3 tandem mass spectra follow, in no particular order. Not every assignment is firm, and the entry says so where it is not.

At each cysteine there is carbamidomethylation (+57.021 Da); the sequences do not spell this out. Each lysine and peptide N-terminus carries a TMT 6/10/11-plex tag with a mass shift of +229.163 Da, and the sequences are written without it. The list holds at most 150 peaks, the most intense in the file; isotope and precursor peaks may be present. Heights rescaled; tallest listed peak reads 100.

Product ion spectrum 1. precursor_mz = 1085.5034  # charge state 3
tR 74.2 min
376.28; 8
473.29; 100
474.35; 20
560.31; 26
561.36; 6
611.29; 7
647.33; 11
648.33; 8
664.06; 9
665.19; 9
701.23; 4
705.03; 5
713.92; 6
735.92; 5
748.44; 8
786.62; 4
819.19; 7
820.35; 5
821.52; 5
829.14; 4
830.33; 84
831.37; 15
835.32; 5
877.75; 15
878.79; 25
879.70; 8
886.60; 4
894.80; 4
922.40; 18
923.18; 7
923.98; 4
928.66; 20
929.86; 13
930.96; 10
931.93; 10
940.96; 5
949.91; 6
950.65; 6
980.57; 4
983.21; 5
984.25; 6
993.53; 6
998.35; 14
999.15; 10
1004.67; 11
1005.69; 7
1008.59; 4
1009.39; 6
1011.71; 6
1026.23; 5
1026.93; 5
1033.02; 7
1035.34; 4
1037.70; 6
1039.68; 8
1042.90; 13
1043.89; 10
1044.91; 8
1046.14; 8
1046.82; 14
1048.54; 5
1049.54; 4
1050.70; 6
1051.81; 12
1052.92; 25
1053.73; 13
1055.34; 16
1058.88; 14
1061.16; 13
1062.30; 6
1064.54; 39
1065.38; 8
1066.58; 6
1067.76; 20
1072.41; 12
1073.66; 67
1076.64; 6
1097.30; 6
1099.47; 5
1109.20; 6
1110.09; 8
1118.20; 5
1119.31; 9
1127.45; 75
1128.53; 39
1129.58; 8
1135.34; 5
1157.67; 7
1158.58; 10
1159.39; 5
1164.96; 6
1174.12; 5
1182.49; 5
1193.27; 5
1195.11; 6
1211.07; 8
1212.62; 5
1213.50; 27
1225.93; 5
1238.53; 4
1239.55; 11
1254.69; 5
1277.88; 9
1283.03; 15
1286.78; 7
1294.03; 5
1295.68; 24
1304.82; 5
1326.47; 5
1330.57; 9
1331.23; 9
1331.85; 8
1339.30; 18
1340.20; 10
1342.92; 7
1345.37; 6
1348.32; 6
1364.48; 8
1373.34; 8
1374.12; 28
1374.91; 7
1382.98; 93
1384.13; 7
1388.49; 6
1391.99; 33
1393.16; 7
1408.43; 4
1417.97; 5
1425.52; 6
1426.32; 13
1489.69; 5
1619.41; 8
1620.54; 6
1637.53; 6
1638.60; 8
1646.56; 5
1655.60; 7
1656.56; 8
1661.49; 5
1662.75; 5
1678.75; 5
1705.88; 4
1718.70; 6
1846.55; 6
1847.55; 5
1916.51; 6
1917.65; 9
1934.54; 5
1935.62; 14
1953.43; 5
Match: EAAEAEPAEPSSPAAEAEGAS(ph)ASSTSSPK
Reliability: 0.50
Competing matches: EAAEAEPAEPSSPAAEAEGASASS(ph)TSSPK [0.20]; EAAEAEPAEPSSPAAEAEGASAS(ph)STSSPK [0.20]
These differ only in where the modification sits.
Precursor neutral mass: 3253.488 Da
Annotated peaks (first sequence): 376.28 y1, 473.29 y2, 474.35 y2 M+1, 560.31 y3, 561.36 y3 M+1, 647.33 y4, 701.23 b5, 748.44 y5, 830.33 b6, 831.37 b6 M+1, 835.32 y6, 922.40 y7, 993.53 y8, 998.35 b8, 999.15 b8 M+1, 1052.92 precursor-H3PO4 3+, 1064.54 y20 2+, 1127.45 b9, 1128.53 b9 M+1, 1213.50 y10-H2O or y23 2+, 1277.88 y24 2+, 1295.68 b25-H2O 2+, 1339.30 b26-H2O 2+, 1382.98 b27-H2O 2+, 1391.99 b27 2+

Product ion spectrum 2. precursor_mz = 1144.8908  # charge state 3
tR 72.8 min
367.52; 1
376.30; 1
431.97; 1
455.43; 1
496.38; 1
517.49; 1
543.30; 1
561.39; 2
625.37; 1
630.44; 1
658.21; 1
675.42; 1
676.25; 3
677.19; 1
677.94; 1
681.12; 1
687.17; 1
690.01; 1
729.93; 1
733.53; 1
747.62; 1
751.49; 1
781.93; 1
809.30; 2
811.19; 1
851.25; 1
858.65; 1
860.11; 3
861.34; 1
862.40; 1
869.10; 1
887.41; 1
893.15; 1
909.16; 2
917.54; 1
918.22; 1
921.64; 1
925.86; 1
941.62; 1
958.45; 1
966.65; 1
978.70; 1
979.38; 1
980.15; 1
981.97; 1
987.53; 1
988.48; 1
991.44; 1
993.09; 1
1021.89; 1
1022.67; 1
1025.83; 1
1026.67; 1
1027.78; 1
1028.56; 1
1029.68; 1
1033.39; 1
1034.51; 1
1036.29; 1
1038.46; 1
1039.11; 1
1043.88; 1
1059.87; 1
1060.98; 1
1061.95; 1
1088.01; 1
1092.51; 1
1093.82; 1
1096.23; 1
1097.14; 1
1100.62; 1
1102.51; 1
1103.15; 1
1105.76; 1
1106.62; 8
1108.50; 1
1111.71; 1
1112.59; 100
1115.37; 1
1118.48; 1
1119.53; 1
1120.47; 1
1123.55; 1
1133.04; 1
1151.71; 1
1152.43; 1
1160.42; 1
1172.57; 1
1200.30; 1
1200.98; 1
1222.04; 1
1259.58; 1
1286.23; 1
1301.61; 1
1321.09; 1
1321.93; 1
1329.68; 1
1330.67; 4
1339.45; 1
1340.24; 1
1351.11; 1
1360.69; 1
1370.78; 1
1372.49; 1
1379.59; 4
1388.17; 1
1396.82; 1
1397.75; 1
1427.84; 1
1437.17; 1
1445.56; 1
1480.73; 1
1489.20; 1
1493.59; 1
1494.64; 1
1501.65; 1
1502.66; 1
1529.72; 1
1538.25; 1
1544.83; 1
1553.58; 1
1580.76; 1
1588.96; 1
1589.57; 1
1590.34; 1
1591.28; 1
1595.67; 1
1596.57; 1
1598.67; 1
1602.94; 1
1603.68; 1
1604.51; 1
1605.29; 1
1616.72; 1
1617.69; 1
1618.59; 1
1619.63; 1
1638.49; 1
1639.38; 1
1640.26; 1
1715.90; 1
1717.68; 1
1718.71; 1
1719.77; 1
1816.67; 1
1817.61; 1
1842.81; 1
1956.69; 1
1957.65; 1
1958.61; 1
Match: ESDDKPEIEDVGS(ph)DEEEEEKK
Reliability: 0.90
Theoretical neutral mass: 3431.6528 Da | Intensity explained: 70% | Precursor neutral mass: 3431.651 Da
Annotated peaks: 676.25 b4, 677.19 b4 M+1, 809.30 b10 2+, 860.11 y11-H3PO4 2+, 1112.59 precursor-H3PO4 3+, 1330.67 y17-H3PO4 2+, 1379.59 y17 2+

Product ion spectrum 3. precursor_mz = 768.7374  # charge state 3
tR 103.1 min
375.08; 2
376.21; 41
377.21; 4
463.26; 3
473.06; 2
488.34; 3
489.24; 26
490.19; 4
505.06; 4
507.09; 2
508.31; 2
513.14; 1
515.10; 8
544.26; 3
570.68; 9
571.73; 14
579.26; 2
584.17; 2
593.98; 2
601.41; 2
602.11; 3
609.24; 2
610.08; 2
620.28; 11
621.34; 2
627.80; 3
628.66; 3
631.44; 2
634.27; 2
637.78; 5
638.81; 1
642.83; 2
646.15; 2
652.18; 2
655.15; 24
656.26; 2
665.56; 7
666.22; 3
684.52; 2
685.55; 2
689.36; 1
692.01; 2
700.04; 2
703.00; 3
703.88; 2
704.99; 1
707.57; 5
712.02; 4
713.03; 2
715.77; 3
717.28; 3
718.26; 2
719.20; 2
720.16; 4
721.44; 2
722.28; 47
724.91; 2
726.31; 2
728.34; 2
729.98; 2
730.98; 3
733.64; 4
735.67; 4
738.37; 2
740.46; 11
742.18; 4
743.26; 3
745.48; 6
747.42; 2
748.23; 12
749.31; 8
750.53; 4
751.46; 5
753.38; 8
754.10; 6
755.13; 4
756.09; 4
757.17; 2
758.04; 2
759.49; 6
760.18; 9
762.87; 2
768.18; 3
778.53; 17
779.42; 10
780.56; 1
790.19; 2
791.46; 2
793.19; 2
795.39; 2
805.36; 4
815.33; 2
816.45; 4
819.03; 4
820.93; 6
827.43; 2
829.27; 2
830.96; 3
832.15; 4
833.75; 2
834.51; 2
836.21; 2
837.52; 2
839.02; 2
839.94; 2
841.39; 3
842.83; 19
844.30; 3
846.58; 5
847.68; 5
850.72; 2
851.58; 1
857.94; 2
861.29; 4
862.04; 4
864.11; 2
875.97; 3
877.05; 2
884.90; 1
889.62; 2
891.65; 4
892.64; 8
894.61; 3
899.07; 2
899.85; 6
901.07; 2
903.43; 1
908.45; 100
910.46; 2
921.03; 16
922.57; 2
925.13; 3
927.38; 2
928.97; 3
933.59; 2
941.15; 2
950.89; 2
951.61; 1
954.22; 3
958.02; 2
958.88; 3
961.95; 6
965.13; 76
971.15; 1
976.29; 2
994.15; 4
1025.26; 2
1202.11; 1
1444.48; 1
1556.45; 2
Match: GDLPDCEADQLLQMIK
Reliability: 0.90
Theoretical neutral mass: 2303.1907 Da | Intensity explained: 45% | Precursor neutral mass: 2303.190 Da
Annotated peaks: 376.21 y1, 377.21 y1 M+1, 489.24 y2, 490.19 y2 M+1, 515.10 b3, 609.24 y8 2+, 620.28 y3, 621.34 y3 M+1, 722.28 b11 2+, 748.23 y4, 778.53 b12 2+, 842.83 b13 2+, 908.45 b14 2+, 965.13 b15 2+

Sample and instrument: Sample: Mus musculus. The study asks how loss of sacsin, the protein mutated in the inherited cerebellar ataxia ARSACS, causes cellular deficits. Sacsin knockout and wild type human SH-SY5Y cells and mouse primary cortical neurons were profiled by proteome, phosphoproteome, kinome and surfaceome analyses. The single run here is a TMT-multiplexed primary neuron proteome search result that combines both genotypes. The proteins had been digested by trypsin. Fragmented using CID. Fragment masses are of low resolution, good to about 0.5 m/z.